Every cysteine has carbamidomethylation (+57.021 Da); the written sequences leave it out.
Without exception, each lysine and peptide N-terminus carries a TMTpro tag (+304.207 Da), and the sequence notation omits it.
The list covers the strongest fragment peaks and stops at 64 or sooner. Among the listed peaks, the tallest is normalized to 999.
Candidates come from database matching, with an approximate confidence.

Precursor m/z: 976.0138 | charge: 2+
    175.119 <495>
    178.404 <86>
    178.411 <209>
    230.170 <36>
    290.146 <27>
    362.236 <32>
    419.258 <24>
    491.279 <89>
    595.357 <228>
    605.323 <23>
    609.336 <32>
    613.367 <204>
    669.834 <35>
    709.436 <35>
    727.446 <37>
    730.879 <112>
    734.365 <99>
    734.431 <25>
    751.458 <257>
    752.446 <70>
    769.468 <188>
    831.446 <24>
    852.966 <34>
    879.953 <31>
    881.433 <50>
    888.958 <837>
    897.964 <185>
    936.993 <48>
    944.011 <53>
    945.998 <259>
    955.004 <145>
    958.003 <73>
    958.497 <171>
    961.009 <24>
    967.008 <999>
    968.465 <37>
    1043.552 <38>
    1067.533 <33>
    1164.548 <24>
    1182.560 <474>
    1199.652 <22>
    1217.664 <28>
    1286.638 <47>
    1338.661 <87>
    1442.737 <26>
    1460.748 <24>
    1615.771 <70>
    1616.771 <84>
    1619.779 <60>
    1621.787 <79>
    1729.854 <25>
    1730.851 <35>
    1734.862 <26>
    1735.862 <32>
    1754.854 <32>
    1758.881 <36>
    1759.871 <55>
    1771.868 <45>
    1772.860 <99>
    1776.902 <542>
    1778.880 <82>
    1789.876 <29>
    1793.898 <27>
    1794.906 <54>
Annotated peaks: y1 +R (175.119); y2 +D (290.146); y5 +PII (613.367); y6 +R (769.468); y10 (1217.664); y10(2+) (609.336); y13 +GGE (1460.748); y13(2+) (730.879); b1 +G (362.236); b2 +E (491.279); b4 +GG (605.323); b5 +E (734.365); b6 +F (881.433); b7 +S (968.465); b8 +V (1067.533); b9 +D (1182.560); b10 +R (1338.661); b10(2+) (669.834); b13(2+) +PII (831.446); b14 +D (1776.902); b14(2+) (888.958); y5-H2O (595.357); y6-H2O (751.458); y6-NH3 (752.446); y10-H2O (1199.652); y13-H2O (1442.737); b9-H2O (1164.548); b14-NH3 (1759.871); b14-H2O(2+) (879.953); prec-H2O(2+) (967.008)
Possible peptides:
  GEGGEFSVDRPIIDR (prob. 0.99)
PTMs: only the fixed ones; Chemical formula: C78[13C]7H136N22[15N]2O28; Cleavages seen: 11 of 14; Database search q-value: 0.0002; Observed mass: 1950.013 Da

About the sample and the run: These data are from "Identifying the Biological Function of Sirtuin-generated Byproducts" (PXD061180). The sample analysed here came from Homo sapiens. Conditions of this sample: strain: HCT116; material: cell lysate; extract: soluble fraction after 48-58 °C heat gradient; multiplexed treatments: water control, O-acetyl-ADP-ribose, ADP-ribose, nicotinamide, NAD, AMP (1 mM each). Digestion enzyme: trypsin. Spectra were acquired by HCD fragmentation; the instrument was Orbitrap Fusion Lumos.